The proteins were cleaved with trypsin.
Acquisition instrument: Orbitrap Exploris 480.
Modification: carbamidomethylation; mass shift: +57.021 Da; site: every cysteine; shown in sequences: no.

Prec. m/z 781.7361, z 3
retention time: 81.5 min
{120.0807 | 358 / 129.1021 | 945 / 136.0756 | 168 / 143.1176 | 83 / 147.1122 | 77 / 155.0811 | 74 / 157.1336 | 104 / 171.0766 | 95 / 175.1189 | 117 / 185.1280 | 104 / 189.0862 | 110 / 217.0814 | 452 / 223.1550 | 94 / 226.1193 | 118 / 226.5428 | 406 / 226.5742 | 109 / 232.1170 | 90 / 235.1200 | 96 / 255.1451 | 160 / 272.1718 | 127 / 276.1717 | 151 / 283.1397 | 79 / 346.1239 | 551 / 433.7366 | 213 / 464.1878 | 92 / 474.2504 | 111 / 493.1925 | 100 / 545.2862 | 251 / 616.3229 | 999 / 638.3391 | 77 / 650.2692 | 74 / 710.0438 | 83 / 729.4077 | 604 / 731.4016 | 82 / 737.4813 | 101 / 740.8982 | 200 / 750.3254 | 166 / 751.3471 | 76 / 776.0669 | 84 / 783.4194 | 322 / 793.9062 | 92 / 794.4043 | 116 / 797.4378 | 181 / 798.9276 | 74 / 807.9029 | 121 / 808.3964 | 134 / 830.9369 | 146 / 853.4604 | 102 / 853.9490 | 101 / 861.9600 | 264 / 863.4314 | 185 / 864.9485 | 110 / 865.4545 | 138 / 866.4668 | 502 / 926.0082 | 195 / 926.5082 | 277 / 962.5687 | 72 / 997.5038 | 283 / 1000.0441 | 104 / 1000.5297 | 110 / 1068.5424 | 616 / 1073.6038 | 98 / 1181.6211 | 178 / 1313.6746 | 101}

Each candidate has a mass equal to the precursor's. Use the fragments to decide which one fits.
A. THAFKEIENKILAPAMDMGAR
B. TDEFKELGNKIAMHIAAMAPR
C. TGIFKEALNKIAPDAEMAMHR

B; TDEFKELGNKIAMHIAAMAPR.

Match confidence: secure, 99%
Marked peaks:
616.3229,y6
1068.5424,y10
729.4077,y7
346.1239,b3
866.4668,y8
217.0814,b2
120.0807,imm F
997.5038,y9
926.5082,y17(2+)+i
861.9600,y16(2+)
545.2862,y5
433.7366,y8(2+)
740.8982,y14(2+)
926.0082,y17(2+)
797.4378,y15(2+)
1181.6211,y11
750.3254,b6
255.1451,y2-NH3
276.1717,int FK
272.1718,y2
807.9029,b14(2+)
175.1189,y1
474.2504,y4
189.0862,a2
185.1280,int IA
157.1336,int IA-CO
493.1925,b4
776.0669,prec-NH3(3+)